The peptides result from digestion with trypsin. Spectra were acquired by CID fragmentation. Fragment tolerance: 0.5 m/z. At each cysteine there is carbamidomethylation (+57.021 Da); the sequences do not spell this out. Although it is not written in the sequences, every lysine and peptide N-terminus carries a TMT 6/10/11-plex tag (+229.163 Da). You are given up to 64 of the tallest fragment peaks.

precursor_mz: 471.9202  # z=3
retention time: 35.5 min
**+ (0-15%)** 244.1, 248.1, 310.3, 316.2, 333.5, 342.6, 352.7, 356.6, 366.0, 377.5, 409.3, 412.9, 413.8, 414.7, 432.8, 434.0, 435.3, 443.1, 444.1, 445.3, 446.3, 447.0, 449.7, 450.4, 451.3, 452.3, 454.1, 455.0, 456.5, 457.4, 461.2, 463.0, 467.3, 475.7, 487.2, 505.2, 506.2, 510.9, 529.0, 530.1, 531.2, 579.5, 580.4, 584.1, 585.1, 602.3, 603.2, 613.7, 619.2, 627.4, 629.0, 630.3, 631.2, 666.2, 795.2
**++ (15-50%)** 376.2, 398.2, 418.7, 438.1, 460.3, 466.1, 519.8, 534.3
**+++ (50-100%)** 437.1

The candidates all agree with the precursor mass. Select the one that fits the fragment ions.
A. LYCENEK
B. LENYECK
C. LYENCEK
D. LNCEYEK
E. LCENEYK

A, that is, LYCENEK. The matched b and y ions number 8 for A, 3 for B, 5 for C, 3 for D and 2 for E.

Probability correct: 0.95
Matched peaks: {"y3++": 310.3, "y1": 376.2, "b4++": 398.2, "y5++ or b5++": 455.0, "p-H2O+++": 466.1, "y2": 505.2, "b6++": 519.8, "y3-NH3": 602.3, "y3-NH3 isotope": 603.2, "y3": 619.2, "b3": 666.2}